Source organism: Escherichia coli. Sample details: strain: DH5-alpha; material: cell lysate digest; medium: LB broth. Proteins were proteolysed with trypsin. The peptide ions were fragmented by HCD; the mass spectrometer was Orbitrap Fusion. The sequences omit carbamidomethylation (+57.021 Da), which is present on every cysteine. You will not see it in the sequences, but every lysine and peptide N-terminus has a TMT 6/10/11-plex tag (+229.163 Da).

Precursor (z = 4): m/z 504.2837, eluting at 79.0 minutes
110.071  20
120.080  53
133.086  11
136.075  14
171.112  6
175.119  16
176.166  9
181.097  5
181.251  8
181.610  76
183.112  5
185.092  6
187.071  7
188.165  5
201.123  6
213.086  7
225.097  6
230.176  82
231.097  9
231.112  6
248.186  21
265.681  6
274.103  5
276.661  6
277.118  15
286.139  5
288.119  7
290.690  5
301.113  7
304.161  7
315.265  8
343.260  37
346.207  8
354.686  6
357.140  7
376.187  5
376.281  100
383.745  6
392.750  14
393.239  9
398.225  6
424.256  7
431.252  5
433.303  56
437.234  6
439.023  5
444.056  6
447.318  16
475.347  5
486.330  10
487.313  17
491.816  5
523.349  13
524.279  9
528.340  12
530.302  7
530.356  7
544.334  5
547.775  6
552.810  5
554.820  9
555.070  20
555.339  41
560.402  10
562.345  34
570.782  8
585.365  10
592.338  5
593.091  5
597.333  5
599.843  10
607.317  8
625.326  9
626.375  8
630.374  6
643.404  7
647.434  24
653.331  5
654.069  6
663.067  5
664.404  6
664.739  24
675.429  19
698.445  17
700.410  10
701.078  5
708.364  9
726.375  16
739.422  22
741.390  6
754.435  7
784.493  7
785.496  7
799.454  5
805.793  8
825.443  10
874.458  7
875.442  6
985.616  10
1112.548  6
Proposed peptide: YMTTVTADNILEGK (prob. 99%)
Modifications: only the fixed ones; Monoisotopic mass: 2013.0858 Da; Intensity explained: 24%; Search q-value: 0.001; From protein: Galactofuranose-binding protein YtfQ (ytfQ, P39325); Protein positions: 122-135; Species: Escherichia coli; Peptide ends: one end was not made by the enzyme
Ion assignments: 376.281 = y1 | 433.303 = y2 | 562.345 = y3 | 675.429 = y4 | 393.239 = b1 | 524.279 = b2 | 625.326 = b3 | 726.375 = b4 | 825.443 = b5 | 1112.548 = b8 | 544.334 = y3-18 | 607.317 = b3-18 | 708.364 = b4-18 | 597.333 = a3 | 288.119 = internal-TAD | 136.075 = Y immonium